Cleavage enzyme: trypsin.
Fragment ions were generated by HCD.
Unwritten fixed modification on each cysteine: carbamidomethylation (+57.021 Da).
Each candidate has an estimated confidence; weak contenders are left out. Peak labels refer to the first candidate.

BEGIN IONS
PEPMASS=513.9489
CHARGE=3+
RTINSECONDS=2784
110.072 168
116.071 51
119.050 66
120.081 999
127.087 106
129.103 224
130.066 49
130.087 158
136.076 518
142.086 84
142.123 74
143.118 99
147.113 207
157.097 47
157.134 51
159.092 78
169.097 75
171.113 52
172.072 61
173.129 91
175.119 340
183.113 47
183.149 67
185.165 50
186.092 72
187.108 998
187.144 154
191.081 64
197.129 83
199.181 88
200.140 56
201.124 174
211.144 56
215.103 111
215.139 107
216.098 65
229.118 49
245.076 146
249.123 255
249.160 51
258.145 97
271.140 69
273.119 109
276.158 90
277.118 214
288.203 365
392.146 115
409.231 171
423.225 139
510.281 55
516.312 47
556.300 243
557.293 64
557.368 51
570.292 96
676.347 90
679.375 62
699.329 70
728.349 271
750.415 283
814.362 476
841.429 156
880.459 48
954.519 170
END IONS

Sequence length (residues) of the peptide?
It has 14 residues.

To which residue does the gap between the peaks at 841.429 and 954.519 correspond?
The observed gap, 113.090, agrees with the residue mass of leucine or isoleucine (L/I), 113.084.

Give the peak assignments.
- 175.119: y(1) +R
- 409.231: y(3) +PH
- 556.300: y(4) +F
- 728.349: y(6) +GD
- 841.429: y(7) +L
- 954.519: y(8) +L
- 215.139: b(2) +IT
- 197.129: b(2)-18
- 187.144: a(2)
- 271.140: int NGV
- 273.119: int TNG
- 110.072: H immonium
- 120.081: F immonium

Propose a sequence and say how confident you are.
ITTNGVLLGDFPHR, 99%

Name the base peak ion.
The m/z 120.081 peak is F immonium, meaning the immonium ion of phenylalanine.

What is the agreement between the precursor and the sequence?
Since the calculated m/z is 513.9475, the error works out to +2.8 ppm.